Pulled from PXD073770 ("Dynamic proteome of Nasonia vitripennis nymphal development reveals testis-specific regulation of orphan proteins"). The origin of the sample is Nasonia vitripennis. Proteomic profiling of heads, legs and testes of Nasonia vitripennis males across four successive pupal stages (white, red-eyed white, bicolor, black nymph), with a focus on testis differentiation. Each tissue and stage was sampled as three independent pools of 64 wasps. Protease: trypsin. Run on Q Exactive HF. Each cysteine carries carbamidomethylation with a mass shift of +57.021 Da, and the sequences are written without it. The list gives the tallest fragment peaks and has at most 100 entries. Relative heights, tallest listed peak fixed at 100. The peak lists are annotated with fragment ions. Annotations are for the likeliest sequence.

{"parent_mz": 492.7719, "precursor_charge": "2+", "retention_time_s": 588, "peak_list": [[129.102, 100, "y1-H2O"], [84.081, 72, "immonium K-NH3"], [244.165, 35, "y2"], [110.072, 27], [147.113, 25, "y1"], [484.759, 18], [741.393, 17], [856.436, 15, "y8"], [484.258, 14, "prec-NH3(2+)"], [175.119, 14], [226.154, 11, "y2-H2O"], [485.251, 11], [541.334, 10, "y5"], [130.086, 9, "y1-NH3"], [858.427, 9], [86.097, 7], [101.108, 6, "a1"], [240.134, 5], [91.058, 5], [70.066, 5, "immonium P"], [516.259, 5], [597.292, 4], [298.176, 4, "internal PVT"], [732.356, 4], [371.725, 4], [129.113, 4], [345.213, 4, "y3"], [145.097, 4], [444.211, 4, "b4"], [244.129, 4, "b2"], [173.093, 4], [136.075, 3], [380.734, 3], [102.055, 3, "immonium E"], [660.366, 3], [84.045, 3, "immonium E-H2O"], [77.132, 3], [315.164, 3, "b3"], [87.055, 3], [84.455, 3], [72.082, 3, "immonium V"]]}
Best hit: KDAEPVTPK
Estimated probability: 0.99
Runners-up: n/a
Mods: none | Chemical formula: C43H73N11O15 | Monoisotopic mass: 983.5288 Da | Share of listed intensity explained: 67% | From protein: Uncharacterized protein (A0A7M7LJU2) | Residues: 219-227 | Species: Nasonia vitripennis | Measured neutral mass: 983.529 Da | Residues whose order the peaks leave open: P5-V6